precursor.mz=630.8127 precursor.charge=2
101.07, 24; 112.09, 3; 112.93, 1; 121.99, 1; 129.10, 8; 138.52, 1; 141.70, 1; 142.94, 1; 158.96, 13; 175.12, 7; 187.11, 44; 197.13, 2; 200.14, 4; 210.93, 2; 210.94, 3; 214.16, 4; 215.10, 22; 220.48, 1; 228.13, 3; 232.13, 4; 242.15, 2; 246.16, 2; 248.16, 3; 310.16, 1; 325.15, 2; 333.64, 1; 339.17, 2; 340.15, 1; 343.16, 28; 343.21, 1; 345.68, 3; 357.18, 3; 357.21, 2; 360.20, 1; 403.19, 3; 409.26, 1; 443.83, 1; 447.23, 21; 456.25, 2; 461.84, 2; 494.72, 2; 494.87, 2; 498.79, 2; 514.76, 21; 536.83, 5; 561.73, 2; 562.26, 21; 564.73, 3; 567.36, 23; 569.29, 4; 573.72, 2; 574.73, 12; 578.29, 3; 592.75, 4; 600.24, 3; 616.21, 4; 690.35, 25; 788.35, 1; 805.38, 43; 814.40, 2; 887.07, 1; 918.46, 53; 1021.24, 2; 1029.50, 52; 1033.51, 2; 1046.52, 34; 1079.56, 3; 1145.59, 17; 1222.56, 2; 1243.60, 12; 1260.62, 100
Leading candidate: DVQLDKDSNAR (prob. 99%)
Chemical formula: C50H85N17O21; Calculated mass: 1259.6106 Da; Bond coverage: 10 of 10; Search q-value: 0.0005; From protein: Exosortase/archaeosortase family protein (NCAV_0569, A0A2K5AQ47); Position in protein: 488-498; Residues whose order the peaks leave open: none
Labelled peaks:
mz,ion
1260.62,precursor
918.46,y8
1029.50,y9-17
187.11,a2
805.38,y7
1046.52,y9
343.16,b3
690.35,y6
101.07,imm Q
215.10,b2
447.23,y4
562.26,y5
514.76,y9-18^2
1145.59,y10
175.12,y1
214.16,internal QL-28
200.14,internal VQ-28
357.18,internal QLD
403.19,y7^2
228.13,internal VQ
345.68,y6^2
112.09,imm R-17
325.15,b3-18
357.21,internal LDK
456.25,b4
814.40,b7
242.15,internal QL
246.16,y2
788.35,y7-17
360.20,y3

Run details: Sample origin: Candidatus Nitrosocaldus cavascurensis. Sample details: material: cell membrane fraction; medium: freshwater medium with 1 mM ammonium chloride and 1 mM pyruvate; setting: bioreactor batch culture at 68 °C, pH 7.0; extract: n-dodecyl-beta-D-maltoside solubilized membrane proteins, blue-native PAGE gel bands. The enzyme used for digestion was trypsin. MS/MS acquired on Q Exactive HF. Multiply charged fragments may be listed at their singly charged m/z, since the data were charge-deconvoluted.